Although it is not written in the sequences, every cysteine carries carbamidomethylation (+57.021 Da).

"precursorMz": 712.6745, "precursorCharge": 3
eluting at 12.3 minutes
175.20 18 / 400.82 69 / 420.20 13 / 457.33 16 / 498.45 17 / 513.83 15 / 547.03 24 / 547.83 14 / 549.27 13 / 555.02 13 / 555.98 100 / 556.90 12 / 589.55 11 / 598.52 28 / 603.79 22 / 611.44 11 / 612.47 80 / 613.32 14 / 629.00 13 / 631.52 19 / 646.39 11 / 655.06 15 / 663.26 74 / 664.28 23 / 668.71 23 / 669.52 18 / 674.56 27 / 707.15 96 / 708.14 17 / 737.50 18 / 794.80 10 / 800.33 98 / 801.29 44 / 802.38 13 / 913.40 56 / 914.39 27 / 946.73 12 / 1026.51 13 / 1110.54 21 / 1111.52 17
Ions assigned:
y1 +R 175.20
y3 +NM 420.20
y4 +E 549.27
y5 +N 663.26
y6 +H 800.33
y6^2+ 400.82
y7 +I 913.40
y7^2+ 457.33
y8 +I 1026.51
y8^2+ 513.83
y15^2+ 946.73
y15^3+ 631.52
y16^3+ +E 674.56
b8^2+ 498.45
b9 +D 1110.54
b9^2+ 555.98
b10^2+ +I 612.47
b12^2+ +IH 737.50
b13^2+ +N 794.80
y5 isotope 664.28
y6 isotope 801.29
y7 isotope 914.39
b9 isotope 1111.52
Best hit: DENKRTHNDIIHNENMR
Estimated probability: 0.99
Other possibilities: none close
Chemical formula: C85H138N32O31S
Monoisotopic mass: 2134.9926 Da
Matched intensity: 69%
Cleavages seen: 10 of 16

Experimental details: The sample analysed here came from Sus scrofa domesticus. Conditions of this sample: strain: Duroc; material: seminal plasma extracellular vesicles; method: nano-LC C18, Orbitrap Fusion Lumos, positive mode, data-dependent acquisition. Proteins were proteolysed with trypsin. Fragmentation used: HCD. Fragment m/z values are accurate only to about 0.5.